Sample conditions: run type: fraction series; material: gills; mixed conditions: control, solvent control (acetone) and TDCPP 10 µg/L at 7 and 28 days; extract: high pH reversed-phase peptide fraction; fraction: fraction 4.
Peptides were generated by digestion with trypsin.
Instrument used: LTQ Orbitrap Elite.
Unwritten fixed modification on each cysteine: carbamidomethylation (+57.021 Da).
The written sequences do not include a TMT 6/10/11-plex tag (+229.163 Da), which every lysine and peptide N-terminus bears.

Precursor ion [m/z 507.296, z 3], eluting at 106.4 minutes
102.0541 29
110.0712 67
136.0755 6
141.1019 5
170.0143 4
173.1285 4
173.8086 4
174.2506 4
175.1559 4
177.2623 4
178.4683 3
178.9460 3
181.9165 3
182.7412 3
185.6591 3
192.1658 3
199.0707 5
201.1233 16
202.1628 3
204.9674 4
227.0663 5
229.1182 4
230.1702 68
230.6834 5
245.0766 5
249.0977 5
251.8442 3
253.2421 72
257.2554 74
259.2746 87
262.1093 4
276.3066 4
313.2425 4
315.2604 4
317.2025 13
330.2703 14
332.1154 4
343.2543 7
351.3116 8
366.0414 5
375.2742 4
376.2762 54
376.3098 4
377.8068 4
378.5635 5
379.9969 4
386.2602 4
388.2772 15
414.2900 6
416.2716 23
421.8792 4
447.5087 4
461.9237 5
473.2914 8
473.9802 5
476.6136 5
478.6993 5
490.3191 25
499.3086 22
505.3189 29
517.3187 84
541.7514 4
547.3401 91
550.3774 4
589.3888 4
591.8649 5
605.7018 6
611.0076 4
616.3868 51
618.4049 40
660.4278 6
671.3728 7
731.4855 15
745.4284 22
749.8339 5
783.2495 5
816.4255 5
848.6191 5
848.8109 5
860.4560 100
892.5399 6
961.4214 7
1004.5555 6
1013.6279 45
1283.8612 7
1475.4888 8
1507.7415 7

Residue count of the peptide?
A total of 10 residues.

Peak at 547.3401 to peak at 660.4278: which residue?
gap=113.0877; residue=leucine or isoleucine (L/I); residue mass=113.0841

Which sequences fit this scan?
SVTVEDLGNK, probability 0.99

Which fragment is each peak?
{"imm. E": 102.0541, "tag ion": 230.1702, "b1": 317.2025, "y1": 376.2762, "a2": 388.2772, "b2": 416.2716, "y2-NH3": 473.2914, "y2": 490.3191, "b3-H2O": 499.3086, "b3": 517.3187, "y3": 547.3401, "b4": 616.3868, "y4": 660.4278, "b5": 745.4284, "b6": 860.4560}

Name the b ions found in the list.
b1, b2, b3, b4, b5 and b6.